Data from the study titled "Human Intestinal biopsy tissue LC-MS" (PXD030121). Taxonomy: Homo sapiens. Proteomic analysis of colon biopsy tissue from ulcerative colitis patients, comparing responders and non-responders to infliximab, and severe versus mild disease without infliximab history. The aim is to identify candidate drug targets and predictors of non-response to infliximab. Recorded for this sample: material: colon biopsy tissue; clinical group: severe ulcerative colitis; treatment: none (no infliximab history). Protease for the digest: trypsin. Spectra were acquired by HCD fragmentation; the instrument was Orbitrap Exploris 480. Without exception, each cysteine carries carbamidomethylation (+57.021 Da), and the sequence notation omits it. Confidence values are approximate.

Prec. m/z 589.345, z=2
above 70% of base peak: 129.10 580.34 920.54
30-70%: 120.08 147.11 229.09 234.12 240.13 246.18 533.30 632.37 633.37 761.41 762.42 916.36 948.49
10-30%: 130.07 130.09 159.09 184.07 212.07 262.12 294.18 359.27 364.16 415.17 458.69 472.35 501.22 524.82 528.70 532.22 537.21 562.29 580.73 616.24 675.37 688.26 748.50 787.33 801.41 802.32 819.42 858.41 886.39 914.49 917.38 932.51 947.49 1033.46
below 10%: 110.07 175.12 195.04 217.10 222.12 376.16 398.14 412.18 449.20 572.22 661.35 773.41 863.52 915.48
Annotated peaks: y1+ +K (147.11), y2+ +V (246.18), y3+ +I (359.27), y4+ +L (472.35), y6+ +YI (748.50), y7+ +D (863.52), y8+ +G (920.54), y9++ +K (524.82), b7+ (819.42), b8+ +I (932.51), y1-H2O+ (129.10), y1-NH3+ (130.09), b2-H2O+ (240.13), b4-H2O+ (412.18), b7-H2O+ (801.41), b8-H2O+ (914.49), b8-NH3+ (915.48), p-H2O++ (580.34), int. GDYI (449.20)
Suggested sequence: EKGDYILIVK, 99%
Molecular formula: C55H92N12O16 | Share of listed intensity explained: 39% | Source protein: Filamin-C (FLNC, Q14315) | Species: Homo sapiens
Further peaks fit a co-eluting peptide: NNWEVSALSR (2+), giving y1+ (175.12), b2+ (229.09), b3+ (415.17), y5+ (533.30), y6+ (632.37), y7+ (761.41), y8+ (947.49)